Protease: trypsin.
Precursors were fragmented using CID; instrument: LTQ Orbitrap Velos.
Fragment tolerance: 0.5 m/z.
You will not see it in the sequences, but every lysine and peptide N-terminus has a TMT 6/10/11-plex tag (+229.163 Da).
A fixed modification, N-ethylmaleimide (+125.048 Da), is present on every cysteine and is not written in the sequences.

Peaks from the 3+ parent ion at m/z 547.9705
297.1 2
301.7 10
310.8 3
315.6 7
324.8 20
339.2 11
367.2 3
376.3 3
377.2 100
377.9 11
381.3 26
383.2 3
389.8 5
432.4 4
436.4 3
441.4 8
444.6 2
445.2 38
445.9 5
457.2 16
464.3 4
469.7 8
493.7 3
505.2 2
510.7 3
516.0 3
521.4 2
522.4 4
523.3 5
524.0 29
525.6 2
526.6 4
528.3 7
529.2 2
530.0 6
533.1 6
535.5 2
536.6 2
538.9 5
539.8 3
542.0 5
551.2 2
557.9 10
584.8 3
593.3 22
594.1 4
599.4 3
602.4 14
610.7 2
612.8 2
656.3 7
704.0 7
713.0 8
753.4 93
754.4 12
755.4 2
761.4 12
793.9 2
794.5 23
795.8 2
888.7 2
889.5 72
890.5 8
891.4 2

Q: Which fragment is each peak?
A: 377.2 -> y8^2+ | 753.4 -> y8 | 889.5 -> b6 | 445.2 -> b6^2+ | 381.3 -> b5^2+ | 593.3 -> b10^2+ | 324.8 -> b4^2+ | 457.2 -> y4 | 761.4 -> b5 | 754.4 -> y8 13C | 557.9 -> b9^2+ | 441.4 -> y9^2+ | 890.5 -> b6 13C | 528.3 -> y5 | 656.3 -> y7 | 523.3 -> a3 | 464.3 -> b2 | 599.4 -> y6 | 493.7 -> b7^2+ | 551.2 -> b3 | 529.2 -> y5 13C

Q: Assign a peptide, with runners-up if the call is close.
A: SFSPLQPGAAPQGR, 99%